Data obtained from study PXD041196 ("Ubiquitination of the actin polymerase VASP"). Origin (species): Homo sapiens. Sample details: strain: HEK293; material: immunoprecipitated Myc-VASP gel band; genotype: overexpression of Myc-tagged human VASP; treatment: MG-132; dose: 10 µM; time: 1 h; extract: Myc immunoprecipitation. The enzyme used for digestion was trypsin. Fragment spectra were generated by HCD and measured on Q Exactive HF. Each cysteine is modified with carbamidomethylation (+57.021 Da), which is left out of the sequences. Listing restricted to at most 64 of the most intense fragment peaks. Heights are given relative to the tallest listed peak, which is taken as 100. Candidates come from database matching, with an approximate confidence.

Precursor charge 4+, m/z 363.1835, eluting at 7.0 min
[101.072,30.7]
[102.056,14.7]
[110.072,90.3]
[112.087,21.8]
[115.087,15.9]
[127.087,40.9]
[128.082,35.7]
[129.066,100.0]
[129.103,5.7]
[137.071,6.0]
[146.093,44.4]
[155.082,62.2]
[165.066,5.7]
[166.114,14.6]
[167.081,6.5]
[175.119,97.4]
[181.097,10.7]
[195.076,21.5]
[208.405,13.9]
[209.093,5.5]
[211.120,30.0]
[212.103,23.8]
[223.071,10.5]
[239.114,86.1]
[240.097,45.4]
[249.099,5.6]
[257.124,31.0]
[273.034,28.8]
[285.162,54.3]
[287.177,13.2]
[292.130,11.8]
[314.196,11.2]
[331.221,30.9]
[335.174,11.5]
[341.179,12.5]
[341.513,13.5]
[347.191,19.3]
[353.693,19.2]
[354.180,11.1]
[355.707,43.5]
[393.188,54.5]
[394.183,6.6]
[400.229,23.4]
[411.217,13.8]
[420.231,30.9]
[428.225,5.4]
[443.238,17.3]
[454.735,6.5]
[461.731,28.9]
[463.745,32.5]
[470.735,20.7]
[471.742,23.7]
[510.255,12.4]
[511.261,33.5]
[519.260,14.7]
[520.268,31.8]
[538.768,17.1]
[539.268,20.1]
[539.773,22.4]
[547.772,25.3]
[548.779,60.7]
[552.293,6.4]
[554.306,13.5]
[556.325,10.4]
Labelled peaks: y1 175.119, y2 331.221, y2^2+ 166.114, y4^2+ 287.177, y5^2+ 355.707, y6^2+ 420.231, y7^2+ 463.745, y8^2+ 520.268, y9^2+ 548.779, b2 257.124, b3 354.180, y2-NH3 314.196, y3-NH3 443.238, y4-NH3 556.325, y5-NH3^2+ 347.191, y7-H2O^2+ 454.735, y8-H2O^2+ 511.261, y9-H2O^2+ 539.773, b2-H2O 239.114, b2-NH3 240.097, b4-H2O 393.188, a1 101.072, int PG-CO 127.087, int PG 155.082, imm(E) 102.056, imm(H) 110.072, imm(R-NH3) 112.087
Potential peptides: {"QQPGP[Oxidation]SEHIERR": "long shot"}